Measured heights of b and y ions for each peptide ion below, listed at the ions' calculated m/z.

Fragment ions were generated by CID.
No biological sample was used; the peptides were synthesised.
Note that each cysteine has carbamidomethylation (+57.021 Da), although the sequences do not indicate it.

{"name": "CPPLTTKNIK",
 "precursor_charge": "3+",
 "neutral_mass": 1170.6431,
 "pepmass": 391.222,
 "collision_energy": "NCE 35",
 "x": [147.113, 251.671, 258.091, 260.197, 302.195, 352.719, 355.143, 374.240, 399.713, 409.261, 456.734, 457.787, 468.228, 502.335, 506.314, 513.276, 569.275, 603.382, 670.323, 704.430, 798.418, 817.514, 912.461, 914.567],
 "i": [4, 2, 5, 2, 3, 7, 4, 12, 1, 8, 2, 100, 8, 5, 34, 6, 2, 5, 1, 3, 1, 1, 1, 1],
 "ann": ["y1", "y4++", "b2", "y2", "y5++", "y6++", "b3", "y3", "b7++", "y7++", "b8++", "y8++", "b4", "y4", "y9++", "b9++", "b5", "y5", "b6", "y6", "b7", "y7", "b8", "y8"]}

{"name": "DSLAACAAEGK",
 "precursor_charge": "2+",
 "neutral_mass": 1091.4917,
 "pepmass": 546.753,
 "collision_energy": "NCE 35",
 "x": [203.066, 204.134, 238.129, 316.150, 318.145, 333.177, 387.187, 389.182, 404.214, 458.225, 475.251, 489.240, 618.255, 635.282, 689.292, 706.319, 760.329, 777.356, 889.372, 890.440, 946.393],
 "i": [11, 53, 2, 75, 15, 73, 100, 39, 39, 63, 49, 13, 12, 67, 11, 60, 13, 37, 7, 30, 1],
 "ann": ["b2", "y2", "y5++", "b3", "y6++", "y3", "b4", "y8++", "y4", "b5", "y5", "y10++", "b6", "y6", "b7", "y7", "b8", "y8", "b9", "y9", "b10"]}

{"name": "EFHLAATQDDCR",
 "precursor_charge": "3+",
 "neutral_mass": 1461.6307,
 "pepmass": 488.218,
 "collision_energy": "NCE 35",
 "x": [168.078, 175.119, 225.592, 277.118, 283.105, 299.653, 335.150, 335.171, 347.135, 385.695, 397.659, 414.177, 433.177, 449.725, 450.177, 507.238, 525.238, 527.261, 564.751, 565.203, 593.767, 598.298, 644.767, 669.336, 693.262, 770.383, 794.310, 865.347, 898.442, 1013.469, 1128.496],
 "i": [1, 1, 1, 1, 7, 1, 15, 15, 27, 14, 18, 2, 6, 64, 64, 11, 1, 1, 100, 100, 1, 5, 2, 12, 25, 11, 3, 1, 2, 1, 1],
 "ann": ["y2++", "y1", "y3++", "b2", "y4++", "b5++", "y2", "b6++", "y5++", "b7++", "y6++", "b3", "y7++", "b8++", "y3", "b9++", "y9++", "b4", "b10++", "y4", "y10++", "b5", "b11++", "b6", "y5", "b7", "y6", "y7", "b8", "b9", "b10"]}

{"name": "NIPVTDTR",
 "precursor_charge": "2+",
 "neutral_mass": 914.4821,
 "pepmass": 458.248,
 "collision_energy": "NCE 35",
 "x": [175.119, 228.134, 276.167, 296.158, 325.187, 344.685, 391.194, 401.227, 424.255, 492.241, 525.303, 591.310, 640.330, 688.362, 741.378, 801.446],
 "i": [7, 29, 4, 1, 1, 35, 2, 7, 7, 2, 1, 2, 3, 100, 8, 1],
 "ann": ["y1", "b2", "y2", "y5++", "b3", "y6++", "y3", "y7++", "b4", "y4", "b5", "y5", "b6", "y6", "b7", "y7"]}

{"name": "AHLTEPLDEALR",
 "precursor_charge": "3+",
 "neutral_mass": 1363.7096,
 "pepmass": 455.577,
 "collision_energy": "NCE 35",
 "x": [175.119, 180.124, 209.103, 212.121, 244.645, 276.642, 288.203, 302.158, 322.187, 325.169, 358.701, 359.240, 381.711, 407.227, 423.235, 439.224, 488.283, 503.746, 539.264, 552.278, 578.814, 595.806, 603.310, 647.344, 649.330, 716.394, 762.414, 813.446, 877.441, 1006.484, 1077.521],
 "i": [4, 1, 1, 1, 6, 1, 10, 26, 1, 27, 1, 18, 54, 30, 2, 54, 26, 14, 12, 21, 1, 3, 100, 1, 23, 3, 13, 2, 3, 1, 1],
 "ann": ["y1", "y3++", "b2", "b4++", "y4++", "b5++", "y2", "y5++", "b3", "b6++", "y6++", "y3", "b7++", "y7++", "b4", "b8++", "y4", "b9++", "b10++", "b5", "y10++", "b11++", "y5", "y11++", "b6", "y6", "b7", "y7", "b8", "b9", "b10"]}

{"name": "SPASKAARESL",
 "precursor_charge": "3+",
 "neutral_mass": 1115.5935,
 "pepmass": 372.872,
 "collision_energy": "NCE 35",
 "x": [132.102, 185.092, 219.134, 236.132, 256.129, 271.650, 288.161, 307.169, 323.680, 343.161, 348.177, 385.219, 387.727, 431.243, 449.741, 466.762, 471.256, 493.257, 504.278, 515.288, 542.293, 575.315, 613.330, 646.352, 774.447, 861.479],
 "i": [2, 16, 1, 1, 3, 1, 1, 1, 5, 11, 1, 1, 3, 15, 2, 100, 3, 6, 1, 30, 1, 3, 1, 3, 1, 1],
 "ann": ["y1", "b2", "y2", "b5++", "b3", "b6++", "y5++", "b7++", "y6++", "b4", "y3", "b8++", "y7++", "y8++", "b9++", "y9++", "b5", "b10++", "y4", "y10++", "b6", "y5", "b7", "y6", "y7", "y8"]}

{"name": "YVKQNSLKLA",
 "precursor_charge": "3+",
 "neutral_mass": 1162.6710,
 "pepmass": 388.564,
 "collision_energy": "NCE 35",
 "x": [166.121, 196.121, 203.139, 222.663, 260.150, 263.139, 266.179, 317.171, 323.200, 331.234, 360.687, 391.234, 417.229, 444.318, 451.277, 481.277, 500.811, 519.293, 531.350, 537.819, 633.336, 645.393, 720.367, 773.452, 833.452, 961.547],
 "i": [1, 1, 3, 1, 1, 21, 4, 3, 2, 8, 13, 1, 1, 25, 100, 3, 43, 2, 7, 15, 1, 1, 1, 1, 1, 1],
 "ann": ["y3++", "b3++", "y2", "y4++", "b4++", "b2", "y5++", "b5++", "y6++", "y3", "b6++", "b3", "b7++", "y4", "y8++", "b8++", "y9++", "b4", "y5", "b9++", "b5", "y6", "b6", "y7", "b7", "b8"]}

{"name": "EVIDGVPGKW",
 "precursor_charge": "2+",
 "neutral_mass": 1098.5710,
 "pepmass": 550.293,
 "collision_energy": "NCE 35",
 "x": [205.097, 229.118, 293.671, 322.182, 333.192, 342.202, 379.695, 390.214, 436.237, 448.248, 457.229, 485.771, 487.266, 514.251, 586.335, 613.319, 643.356, 710.372, 758.383, 767.393, 871.467, 895.488, 970.536],
 "i": [3, 4, 1, 1, 1, 2, 1, 2, 2, 2, 3, 1, 100, 2, 2, 32, 5, 1, 8, 1, 7, 5, 1],
 "ann": ["y1", "b2", "y5++", "y6++", "y2", "b3", "y7++", "y3", "y8++", "b9++", "b4", "y9++", "y4", "b5", "y5", "b6", "y6", "b7", "y7", "b8", "y8", "b9", "y9"]}

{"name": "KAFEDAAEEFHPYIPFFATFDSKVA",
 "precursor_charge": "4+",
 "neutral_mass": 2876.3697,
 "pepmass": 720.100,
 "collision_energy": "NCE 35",
 "x": [260.142, 296.142, 317.218, 333.676, 347.208, 367.179, 384.200, 404.250, 419.719, 425.860, 458.210, 476.250, 493.253, 512.565, 519.277, 550.260, 569.756, 582.611, 591.277, 615.314, 629.654, 631.633, 638.286, 662.314, 666.346, 672.668, 680.656, 686.812, 704.335, 738.018, 739.361, 753.387, 767.393, 768.344, 787.041, 801.383, 824.886, 825.383, 838.430, 844.397, 854.393, 862.394, 870.443, 873.412, 917.099, 930.115, 946.946, 985.499, 991.437, 1008.499, 1020.481, 1055.999, 1106.523, 1108.539, 1132.567, 1138.505, 1180.057, 1237.571, 1275.564, 1281.087, 1345.134, 1535.680, 1648.764],
 "i": [1, 1, 3, 2, 1, 1, 5, 6, 1, 1, 1, 1, 2, 1, 25, 1, 1, 10, 2, 2, 1, 5, 8, 2, 28, 2, 30, 16, 33, 32, 6, 1, 15, 10, 3, 1, 81, 81, 6, 1, 28, 2, 1, 1, 1, 6, 100, 1, 5, 1, 45, 31, 11, 1, 1, 2, 6, 9, 1, 28, 4, 1, 1],
 "ann": ["y5++", "b5++", "y3", "y6++", "b3", "b7++", "y7++", "y4", "y8++", "b11+++", "b12+++", "b4", "y9++", "b13+++", "y5", "b14+++", "b10++", "b15+++", "b5", "y11++", "y16+++", "b16+++", "b11++", "b6", "y6", "y17+++", "b17+++", "b12++", "b18+++", "b19+++", "y19+++", "y13++", "y7", "b13++", "b20+++", "y21+++", "b14++", "b21+++", "y8", "y22+++", "b22+++", "b8", "y15++", "b15++", "y24+++", "b24+++", "b16++", "y9", "b9", "y17++", "b17++", "b18++", "b19++", "y19++", "y10", "b10", "b20++", "b21++", "b11", "b22++", "b23++", "b13", "b14"]}

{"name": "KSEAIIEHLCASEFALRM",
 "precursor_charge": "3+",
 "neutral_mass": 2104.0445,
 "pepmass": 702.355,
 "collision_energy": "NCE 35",
 "x": [210.125, 216.134, 265.153, 306.159, 319.178, 345.177, 386.216, 416.214, 419.243, 427.215, 454.745, 462.734, 490.281, 511.287, 529.298, 542.749, 591.303, 599.291, 626.821, 637.349, 642.382, 667.821, 670.337, 732.342, 734.859, 766.392, 771.425, 788.884, 808.393, 843.911, 845.426, 853.424, 880.945, 900.453, 908.484, 924.461, 945.466, 978.504, 988.982, 1021.568, 1084.491, 1181.598, 1197.575, 1252.635, 1334.634, 1339.667, 1463.677, 1576.761, 1689.845, 1760.882],
 "i": [1, 1, 1, 3, 1, 1, 1, 1, 3, 1, 15, 1, 6, 8, 3, 1, 9, 4, 10, 14, 4, 8, 9, 4, 6, 6, 7, 13, 5, 7, 11, 17, 15, 5, 10, 17, 22, 3, 100, 2, 24, 1, 7, 1, 2, 1, 2, 1, 1, 1],
 "ann": ["y3++", "b2", "b5++", "y2", "y5++", "b3", "b7++", "b4", "y3", "y7++", "b8++", "y8++", "y4", "b9++", "b5", "y9++", "b10++", "y10++", "b11++", "y5", "b6", "y11++", "b12++", "y12++", "b13++", "y6", "b7", "y13++", "b14++", "b15++", "y14++", "y7", "y15++", "b16++", "b8", "y8", "y16++", "b17++", "y17++", "b9", "y9", "b10", "y10", "b11", "y11", "b12", "y12", "y13", "y14", "y15"]}

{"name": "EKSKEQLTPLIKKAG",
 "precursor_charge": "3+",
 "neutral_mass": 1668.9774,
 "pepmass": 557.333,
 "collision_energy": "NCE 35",
 "x": [173.092, 202.137, 237.140, 258.145, 275.171, 315.221, 345.177, 363.747, 403.266, 414.271, 422.232, 470.813, 472.756, 473.272, 516.350, 521.282, 577.824, 602.314, 629.434, 634.366, 663.411, 698.414, 706.927, 726.487, 730.373, 762.461, 770.975, 827.535, 843.457, 940.619, 944.505, 1068.678, 1154.642, 1197.720, 1267.726],
 "i": [11, 1, 1, 5, 8, 2, 12, 100, 8, 17, 5, 18, 21, 21, 21, 13, 2, 4, 8, 9, 6, 7, 53, 100, 4, 19, 4, 9, 3, 2, 11, 1, 1, 1, 1],
 "ann": ["b3++", "y4++", "b4++", "b2", "y3", "y6++", "b3", "y7++", "y4", "y8++", "b7++", "y9++", "b8++", "b4", "y5", "b9++", "b10++", "b5", "y6", "b11++", "y12++", "b12++", "y13++", "y7", "b6", "b13++", "y14++", "y8", "b7", "y9", "b8", "y10", "b10", "y11", "b11"]}